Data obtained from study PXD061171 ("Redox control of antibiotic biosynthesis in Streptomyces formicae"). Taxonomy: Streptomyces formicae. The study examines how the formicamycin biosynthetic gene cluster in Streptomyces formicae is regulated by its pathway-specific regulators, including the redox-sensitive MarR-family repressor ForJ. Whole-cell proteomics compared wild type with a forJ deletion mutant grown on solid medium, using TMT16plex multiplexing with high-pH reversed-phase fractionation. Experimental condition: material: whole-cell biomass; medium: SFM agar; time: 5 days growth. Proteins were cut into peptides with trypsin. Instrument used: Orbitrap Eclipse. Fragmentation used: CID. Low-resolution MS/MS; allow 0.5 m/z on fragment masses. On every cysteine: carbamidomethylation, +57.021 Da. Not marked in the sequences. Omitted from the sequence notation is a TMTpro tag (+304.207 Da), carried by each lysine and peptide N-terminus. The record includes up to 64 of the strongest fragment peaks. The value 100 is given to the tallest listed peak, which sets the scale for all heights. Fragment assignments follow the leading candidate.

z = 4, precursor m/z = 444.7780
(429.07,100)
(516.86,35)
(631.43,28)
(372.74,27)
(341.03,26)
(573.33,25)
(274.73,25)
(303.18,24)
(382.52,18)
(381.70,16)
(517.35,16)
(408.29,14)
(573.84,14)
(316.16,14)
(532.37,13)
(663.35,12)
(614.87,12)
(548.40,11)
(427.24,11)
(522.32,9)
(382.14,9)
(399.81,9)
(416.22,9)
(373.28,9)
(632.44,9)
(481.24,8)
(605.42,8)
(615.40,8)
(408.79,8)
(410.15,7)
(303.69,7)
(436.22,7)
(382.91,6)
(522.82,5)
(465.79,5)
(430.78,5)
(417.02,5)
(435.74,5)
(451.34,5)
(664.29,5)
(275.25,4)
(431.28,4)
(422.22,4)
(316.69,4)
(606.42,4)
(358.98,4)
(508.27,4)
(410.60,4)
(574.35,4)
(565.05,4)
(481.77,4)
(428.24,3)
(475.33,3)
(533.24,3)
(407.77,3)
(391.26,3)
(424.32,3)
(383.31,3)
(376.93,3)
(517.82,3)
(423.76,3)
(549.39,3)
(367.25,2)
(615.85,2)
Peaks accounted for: 408.29 = b6^2, 451.34 = y1, 475.33 = b2, 481.24 = y6^2, 516.86 = y7^2, 522.32 = b8^2, 532.37 = b3, 533.24 = b3 isotope, 548.40 = y2, 549.39 = y2 isotope, 573.33 = y8^2, 605.42 = y3, 606.42 = y3 isotope, 614.87 = b10^2, 631.43 = b4, 632.44 = b4 isotope, 663.35 = b11^2
Suggested sequence: AVGVLADLQGPK, 99%
Modifications: only the fixed ones
Molecular formula: C68[13C]14H140N16[15N]4O22
Mass error: +1.5 ppm
Explained intensity: 30%
Bonds covered: 9 of 11
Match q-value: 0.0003
Precursor neutral mass: 1775.083 Da